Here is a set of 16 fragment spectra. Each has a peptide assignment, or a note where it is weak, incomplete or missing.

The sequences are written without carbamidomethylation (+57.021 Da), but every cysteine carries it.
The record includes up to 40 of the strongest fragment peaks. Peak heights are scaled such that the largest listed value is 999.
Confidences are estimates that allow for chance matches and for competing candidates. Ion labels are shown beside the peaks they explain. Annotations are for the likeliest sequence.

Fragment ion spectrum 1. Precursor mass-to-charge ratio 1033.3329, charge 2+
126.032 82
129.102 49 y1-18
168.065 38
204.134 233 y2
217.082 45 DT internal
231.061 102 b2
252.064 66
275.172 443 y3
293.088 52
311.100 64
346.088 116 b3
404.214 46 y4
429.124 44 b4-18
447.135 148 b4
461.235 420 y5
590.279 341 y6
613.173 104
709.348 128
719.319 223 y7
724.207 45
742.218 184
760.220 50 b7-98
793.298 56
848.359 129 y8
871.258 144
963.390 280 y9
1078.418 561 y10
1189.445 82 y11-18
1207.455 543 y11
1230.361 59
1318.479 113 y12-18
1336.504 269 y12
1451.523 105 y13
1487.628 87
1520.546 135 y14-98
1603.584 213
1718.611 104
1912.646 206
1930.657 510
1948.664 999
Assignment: DDDTS[Phospho]DEEDDEEEGEAGK isolated at M+1 (0.98)
Explained intensity: 59%; Residues whose order the peaks leave open: G17-K18

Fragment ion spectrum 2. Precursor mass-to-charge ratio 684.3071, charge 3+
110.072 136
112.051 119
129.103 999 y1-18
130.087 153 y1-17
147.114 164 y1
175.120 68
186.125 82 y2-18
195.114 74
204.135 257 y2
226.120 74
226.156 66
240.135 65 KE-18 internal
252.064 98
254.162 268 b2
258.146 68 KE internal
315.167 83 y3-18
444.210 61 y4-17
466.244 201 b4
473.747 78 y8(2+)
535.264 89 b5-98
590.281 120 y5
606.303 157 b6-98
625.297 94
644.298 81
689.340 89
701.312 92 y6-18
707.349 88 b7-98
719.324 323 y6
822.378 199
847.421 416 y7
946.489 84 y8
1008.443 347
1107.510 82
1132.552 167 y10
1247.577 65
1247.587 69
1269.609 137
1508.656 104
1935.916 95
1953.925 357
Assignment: PRPDS[Phospho]ATNGEVKEEQEGK (0.95); or PRPDSAT[Phospho]NGEVKEEQEGK (0.05)
Positional isomers that this scan does not fully resolve.
Explained intensity: 63%; Residues whose order the peaks leave open: P1-R2, P3-D4, S5-N8, G9-E10, E14-E16

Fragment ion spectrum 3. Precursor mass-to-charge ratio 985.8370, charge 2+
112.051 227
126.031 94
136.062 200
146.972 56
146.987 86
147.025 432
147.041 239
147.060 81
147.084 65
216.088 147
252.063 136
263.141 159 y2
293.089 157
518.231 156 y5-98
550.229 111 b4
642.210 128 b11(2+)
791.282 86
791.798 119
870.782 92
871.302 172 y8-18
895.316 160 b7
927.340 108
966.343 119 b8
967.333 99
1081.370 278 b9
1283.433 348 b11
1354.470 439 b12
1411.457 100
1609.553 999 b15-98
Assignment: RDDYDDDADSDAGS[Phospho]EML isolated at M+1 (0.90)
Explained intensity: 55%; Residues whose order the peaks leave open: R1-Y4, S10-D11, G13-E15, M16-L17

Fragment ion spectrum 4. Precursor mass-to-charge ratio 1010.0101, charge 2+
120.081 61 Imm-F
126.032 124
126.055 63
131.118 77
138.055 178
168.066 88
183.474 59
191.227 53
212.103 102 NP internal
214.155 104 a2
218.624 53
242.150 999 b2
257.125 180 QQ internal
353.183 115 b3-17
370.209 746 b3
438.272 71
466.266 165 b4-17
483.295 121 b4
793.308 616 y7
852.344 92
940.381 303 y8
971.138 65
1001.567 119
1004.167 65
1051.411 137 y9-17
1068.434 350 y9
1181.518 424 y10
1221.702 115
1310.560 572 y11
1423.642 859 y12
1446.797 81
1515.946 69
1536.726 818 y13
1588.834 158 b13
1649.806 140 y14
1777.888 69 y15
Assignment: IQQILLELQFPENPNNS with a sodium ion in place of a proton (+21.982 Da); the site is not settled (0.90)

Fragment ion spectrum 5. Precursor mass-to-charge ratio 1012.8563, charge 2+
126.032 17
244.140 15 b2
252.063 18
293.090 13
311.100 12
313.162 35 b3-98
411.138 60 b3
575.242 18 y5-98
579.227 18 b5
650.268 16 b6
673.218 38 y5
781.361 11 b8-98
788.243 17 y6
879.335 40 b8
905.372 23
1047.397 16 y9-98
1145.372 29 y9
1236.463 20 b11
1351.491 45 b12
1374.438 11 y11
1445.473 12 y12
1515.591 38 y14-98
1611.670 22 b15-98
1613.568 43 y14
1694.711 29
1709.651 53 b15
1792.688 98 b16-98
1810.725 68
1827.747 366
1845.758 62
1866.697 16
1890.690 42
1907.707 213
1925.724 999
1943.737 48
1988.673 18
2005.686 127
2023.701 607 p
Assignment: SRS[Phospho]PAANDNQDDSRDT[Phospho]D isolated at M+1 (0.90); or SRS[Phospho]PAANDNQDDS[Phospho]RDTD isolated at M+1 (0.10)
Positional isomers that this scan does not fully resolve.
Explained intensity: 38%; Residues whose order the peaks leave open: S1-R2, P4-A5, N7-D8, N9-D11, S13-D15, T16-D17

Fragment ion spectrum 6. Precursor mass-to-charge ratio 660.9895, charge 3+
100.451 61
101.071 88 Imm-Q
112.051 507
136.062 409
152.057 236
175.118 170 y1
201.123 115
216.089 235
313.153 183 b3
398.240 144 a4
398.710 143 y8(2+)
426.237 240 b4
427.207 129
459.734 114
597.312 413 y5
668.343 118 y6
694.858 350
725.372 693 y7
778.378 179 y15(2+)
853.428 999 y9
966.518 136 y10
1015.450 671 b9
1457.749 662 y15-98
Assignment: SPQLPS[Phospho]PLDIGAGAGEVHR (0.99)
Explained intensity: 69%; Specificity: one end was not made by the enzyme; Residues whose order the peaks leave open: S1-Q3, P5-D9, G15-H18

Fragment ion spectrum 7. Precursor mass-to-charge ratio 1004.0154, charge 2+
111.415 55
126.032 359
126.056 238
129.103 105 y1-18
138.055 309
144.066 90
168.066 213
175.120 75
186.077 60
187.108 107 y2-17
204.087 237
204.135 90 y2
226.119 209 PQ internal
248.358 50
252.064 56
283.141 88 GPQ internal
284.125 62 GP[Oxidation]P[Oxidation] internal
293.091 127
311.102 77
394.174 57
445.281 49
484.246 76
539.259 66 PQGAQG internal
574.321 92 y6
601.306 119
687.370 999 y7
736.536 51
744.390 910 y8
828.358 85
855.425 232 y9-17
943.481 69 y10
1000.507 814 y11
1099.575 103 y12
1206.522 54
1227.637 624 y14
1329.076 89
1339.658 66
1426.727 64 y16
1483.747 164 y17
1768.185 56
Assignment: GAIGPQGAQGAVGAQGP[Oxidation]P[Oxidation]GSIGK (0.40)

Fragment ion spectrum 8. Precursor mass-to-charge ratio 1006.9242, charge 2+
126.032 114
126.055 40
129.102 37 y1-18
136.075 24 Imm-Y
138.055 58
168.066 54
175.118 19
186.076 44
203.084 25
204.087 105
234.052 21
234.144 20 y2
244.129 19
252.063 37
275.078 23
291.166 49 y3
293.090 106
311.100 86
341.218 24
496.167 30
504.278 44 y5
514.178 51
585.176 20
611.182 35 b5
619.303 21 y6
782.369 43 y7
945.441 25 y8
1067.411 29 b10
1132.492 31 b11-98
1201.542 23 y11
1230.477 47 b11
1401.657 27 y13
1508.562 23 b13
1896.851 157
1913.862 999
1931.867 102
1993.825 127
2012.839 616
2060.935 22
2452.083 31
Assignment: RGS[Phospho]DDSINAAYYDNVGSK isolated at M+1 (0.90)
Explained intensity: 14%; Residues whose order the peaks leave open: R1-D5, S6-I7, N8-A10, N14-V15, S17-K18

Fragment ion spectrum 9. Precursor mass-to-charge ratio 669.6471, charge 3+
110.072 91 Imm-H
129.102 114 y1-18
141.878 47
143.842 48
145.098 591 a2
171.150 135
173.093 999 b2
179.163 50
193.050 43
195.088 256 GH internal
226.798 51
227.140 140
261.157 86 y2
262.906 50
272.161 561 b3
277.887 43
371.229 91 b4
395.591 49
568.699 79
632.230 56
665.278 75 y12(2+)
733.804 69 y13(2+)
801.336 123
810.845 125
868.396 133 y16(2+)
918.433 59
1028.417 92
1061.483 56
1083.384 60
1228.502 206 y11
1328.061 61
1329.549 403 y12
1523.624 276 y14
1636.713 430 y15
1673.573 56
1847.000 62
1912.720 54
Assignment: TAVVIGHTAEGCQQGNTNK, carrying a sodium ion in place of a proton (+21.982 Da) at an undetermined site (0.40)

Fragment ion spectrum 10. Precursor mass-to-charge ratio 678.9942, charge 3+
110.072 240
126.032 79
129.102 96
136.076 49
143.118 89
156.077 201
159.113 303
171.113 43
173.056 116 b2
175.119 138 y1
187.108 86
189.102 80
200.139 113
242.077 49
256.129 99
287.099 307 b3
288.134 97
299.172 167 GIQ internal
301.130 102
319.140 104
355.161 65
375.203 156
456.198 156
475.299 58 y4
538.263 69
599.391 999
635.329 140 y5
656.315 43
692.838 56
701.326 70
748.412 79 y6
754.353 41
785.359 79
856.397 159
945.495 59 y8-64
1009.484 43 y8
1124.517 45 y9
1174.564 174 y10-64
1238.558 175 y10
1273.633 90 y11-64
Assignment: N[Deamidated]GNIGIQVNDNM[Oxidation]ICATKR (0.95)
Explained intensity: 30%; Residues whose order the peaks leave open: N1-G2, I4-V8, N11-M12, A15-K17

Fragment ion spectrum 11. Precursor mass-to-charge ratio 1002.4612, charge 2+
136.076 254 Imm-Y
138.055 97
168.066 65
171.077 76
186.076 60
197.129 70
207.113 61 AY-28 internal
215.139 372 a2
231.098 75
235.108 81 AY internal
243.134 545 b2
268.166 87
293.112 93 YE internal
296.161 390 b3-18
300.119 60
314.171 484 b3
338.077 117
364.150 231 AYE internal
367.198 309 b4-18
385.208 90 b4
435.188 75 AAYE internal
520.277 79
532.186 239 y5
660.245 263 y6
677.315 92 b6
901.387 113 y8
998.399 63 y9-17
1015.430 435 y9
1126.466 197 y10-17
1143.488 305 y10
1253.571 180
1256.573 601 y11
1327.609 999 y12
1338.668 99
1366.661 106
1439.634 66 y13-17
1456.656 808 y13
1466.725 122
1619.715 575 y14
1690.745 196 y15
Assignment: ELAAYEALQNQIQSTESS and a sodium ion in place of a proton (+21.982 Da), position not fixed by the fragments (0.90)

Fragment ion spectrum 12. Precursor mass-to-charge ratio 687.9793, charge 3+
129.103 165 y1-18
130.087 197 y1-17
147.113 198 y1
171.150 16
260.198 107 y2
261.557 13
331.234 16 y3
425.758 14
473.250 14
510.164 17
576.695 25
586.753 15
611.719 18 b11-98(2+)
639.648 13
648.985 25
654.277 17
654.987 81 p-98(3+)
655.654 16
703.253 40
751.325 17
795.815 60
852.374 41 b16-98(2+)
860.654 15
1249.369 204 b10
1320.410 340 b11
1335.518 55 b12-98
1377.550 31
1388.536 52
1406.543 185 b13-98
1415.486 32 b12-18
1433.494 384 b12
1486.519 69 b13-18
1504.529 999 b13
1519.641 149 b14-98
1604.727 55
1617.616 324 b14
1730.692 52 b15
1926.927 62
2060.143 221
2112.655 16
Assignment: S[Phospho]S[Phospho]PSRDQESDALALLALK isolated at M+1 (0.30); or SS[Phospho]PSRDQES[Phospho]DALALLALK isolated at M+1 (0.25); or SS[Phospho]PS[Phospho]RDQESDALALLALK isolated at M+1 (0.10); or S[Phospho]SPSRDQES[Phospho]DALALLALK isolated at M+1 (0.05)
Positional isomers that this scan does not fully resolve.

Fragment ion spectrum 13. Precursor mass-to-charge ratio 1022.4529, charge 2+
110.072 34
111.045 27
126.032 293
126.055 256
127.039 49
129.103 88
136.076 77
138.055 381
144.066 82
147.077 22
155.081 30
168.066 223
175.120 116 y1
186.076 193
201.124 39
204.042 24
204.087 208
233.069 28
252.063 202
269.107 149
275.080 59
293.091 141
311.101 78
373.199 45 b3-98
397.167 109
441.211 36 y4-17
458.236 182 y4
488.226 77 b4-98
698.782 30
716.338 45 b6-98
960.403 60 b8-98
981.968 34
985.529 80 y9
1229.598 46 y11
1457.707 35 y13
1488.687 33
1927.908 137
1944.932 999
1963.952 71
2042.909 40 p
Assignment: RFS[Phospho]DIDEDALLTEPGER isolated at M+1 (0.90)
Explained intensity: 16%; Residues whose order the peaks leave open: R1-D4, I5-D6, E7-D8, A9-E13, P14-E16

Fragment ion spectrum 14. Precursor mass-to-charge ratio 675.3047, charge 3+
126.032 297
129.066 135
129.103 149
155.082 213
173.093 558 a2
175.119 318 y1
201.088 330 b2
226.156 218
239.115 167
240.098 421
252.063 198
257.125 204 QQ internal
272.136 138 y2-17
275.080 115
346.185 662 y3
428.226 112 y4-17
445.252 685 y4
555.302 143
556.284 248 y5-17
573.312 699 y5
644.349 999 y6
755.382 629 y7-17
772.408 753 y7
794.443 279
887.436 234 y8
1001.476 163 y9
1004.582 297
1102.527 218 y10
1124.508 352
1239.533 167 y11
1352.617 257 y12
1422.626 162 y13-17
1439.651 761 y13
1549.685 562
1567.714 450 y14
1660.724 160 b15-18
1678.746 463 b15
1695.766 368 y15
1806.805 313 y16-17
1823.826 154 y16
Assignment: AEQQQSIDTNDQAQVGNR, carrying a sodium ion in place of a proton (+21.982 Da) at an undetermined site (0.90)

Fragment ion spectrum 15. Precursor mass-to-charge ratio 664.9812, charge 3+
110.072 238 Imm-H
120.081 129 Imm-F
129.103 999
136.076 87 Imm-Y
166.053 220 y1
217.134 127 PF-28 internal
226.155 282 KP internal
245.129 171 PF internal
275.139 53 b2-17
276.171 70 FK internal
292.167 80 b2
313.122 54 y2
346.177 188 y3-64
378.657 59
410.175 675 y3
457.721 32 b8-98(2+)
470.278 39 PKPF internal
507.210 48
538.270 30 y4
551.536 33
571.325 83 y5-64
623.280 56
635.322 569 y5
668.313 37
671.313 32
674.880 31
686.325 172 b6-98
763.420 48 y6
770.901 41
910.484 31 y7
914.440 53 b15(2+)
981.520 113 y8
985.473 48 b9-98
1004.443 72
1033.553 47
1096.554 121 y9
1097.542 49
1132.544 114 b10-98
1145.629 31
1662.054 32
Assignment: KYSTS[Phospho]HLDAFKPKPFM[Oxidation] (0.40); or KYS[Phospho]TSHLDAFKPKPFM[Oxidation] (0.40); or KYST[Phospho]SHLDAFKPKPFM[Oxidation] (0.15)
Positional isomers that this scan does not fully resolve.

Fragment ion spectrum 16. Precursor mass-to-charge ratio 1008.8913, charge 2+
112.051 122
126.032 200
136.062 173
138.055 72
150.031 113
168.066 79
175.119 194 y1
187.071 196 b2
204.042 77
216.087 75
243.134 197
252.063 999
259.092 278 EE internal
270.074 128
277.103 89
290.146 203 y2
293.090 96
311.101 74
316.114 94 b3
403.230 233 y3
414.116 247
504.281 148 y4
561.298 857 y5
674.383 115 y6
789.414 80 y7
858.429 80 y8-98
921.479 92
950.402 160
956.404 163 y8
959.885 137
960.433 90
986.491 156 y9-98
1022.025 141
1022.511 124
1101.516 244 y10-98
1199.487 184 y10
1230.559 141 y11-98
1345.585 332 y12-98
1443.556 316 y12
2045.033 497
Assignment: GEEEQDEDQS[Phospho]DIGTLDR isolated at M+1 (0.99)
Explained intensity: 50%; Residues whose order the peaks leave open: G1-E2, E4-Q5, D6-E7, D8-Q9

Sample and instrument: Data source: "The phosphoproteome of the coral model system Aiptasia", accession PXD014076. This sample is of Exaiptasia diaphana origin. The digesting enzyme was trypsin. Processing: isotope clusters collapsed and converted to charge 1; other peaks left as measured.